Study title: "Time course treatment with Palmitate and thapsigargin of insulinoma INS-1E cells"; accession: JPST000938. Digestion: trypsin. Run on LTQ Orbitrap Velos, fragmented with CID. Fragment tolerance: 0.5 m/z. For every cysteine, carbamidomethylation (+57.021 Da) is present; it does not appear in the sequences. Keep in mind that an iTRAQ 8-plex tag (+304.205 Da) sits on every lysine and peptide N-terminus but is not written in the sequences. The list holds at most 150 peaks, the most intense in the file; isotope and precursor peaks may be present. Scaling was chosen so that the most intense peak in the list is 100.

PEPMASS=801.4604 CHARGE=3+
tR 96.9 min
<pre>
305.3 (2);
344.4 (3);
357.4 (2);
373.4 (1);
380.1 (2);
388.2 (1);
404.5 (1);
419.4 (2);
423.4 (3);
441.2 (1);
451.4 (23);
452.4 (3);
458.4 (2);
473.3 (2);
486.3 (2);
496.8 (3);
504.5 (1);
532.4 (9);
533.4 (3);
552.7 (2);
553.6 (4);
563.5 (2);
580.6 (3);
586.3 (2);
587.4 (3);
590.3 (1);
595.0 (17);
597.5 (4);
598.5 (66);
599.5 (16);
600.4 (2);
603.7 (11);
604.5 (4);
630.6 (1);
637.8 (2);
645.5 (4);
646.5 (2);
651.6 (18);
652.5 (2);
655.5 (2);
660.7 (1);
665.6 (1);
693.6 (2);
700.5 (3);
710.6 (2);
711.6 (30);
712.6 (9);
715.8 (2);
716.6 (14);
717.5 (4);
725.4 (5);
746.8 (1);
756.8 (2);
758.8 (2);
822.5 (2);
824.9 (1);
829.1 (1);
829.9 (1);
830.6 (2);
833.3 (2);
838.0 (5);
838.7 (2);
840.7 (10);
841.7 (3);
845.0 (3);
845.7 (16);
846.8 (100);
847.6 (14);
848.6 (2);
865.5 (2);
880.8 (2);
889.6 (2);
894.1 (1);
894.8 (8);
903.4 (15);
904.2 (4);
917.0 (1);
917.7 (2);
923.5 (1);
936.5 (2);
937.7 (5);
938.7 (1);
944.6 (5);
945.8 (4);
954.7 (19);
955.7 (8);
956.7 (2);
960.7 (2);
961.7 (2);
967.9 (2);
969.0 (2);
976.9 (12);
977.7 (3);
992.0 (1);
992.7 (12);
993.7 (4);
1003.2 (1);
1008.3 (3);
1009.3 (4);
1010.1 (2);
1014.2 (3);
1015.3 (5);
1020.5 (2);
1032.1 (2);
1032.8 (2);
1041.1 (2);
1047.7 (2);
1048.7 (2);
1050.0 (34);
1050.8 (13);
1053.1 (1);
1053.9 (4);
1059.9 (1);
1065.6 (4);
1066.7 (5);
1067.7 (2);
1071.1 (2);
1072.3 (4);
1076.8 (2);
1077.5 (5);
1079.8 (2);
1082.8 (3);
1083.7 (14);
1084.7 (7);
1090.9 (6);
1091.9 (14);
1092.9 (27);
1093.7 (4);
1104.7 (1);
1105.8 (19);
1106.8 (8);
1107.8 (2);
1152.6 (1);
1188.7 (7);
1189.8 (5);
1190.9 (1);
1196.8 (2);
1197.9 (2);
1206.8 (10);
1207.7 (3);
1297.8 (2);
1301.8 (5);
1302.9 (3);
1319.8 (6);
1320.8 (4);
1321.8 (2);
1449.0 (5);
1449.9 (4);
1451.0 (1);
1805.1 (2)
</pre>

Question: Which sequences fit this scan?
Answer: NIAIEFLTLENEIFK (0.99)

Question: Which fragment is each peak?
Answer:
y1: 451.4
y2: 598.5
y3: 711.6
y4: 840.7
y5: 954.7
y6: 1083.7
y7: 1196.8
b1: 419.4
b2: 532.4
b4: 716.6
b5: 845.7
b7: 1105.8
b7^2: 553.6
b8: 1206.8
b10: 1449.0
b12^2: 846.8
b13^2: 903.4
b14^2: 976.9
y3-H2O: 693.6
y5-NH3: 937.7
y6-NH3: 1066.7
b8-H2O^2: 595.0
b9-H2O^2: 651.6
b3 or b8^2: 603.7
b6 or y14^2: 992.7
y1 M+1: 452.4
b2 M+1: 533.4
y2 M+1: 599.5
y3 M+1: 712.6
b4 M+1: 717.5
y4 M+1: 841.7
y5-NH3 M+1: 938.7
y5 M+1: 955.7
y6-NH3 M+1: 1067.7
y6 M+1: 1084.7
b7 M+1: 1106.8
y7 M+1: 1197.9
b8 M+1: 1207.7
b10 M+1: 1449.9

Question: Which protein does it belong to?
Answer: Structural maintenance of chromosomes protein (Smc4, A0A8I5ZMN6, Rattus norvegicus), residues 301 to 315 (shared; other genes: 1).

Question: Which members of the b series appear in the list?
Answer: b1, b2, b4, b5, b7, b8, b10, b12, b13 and b14.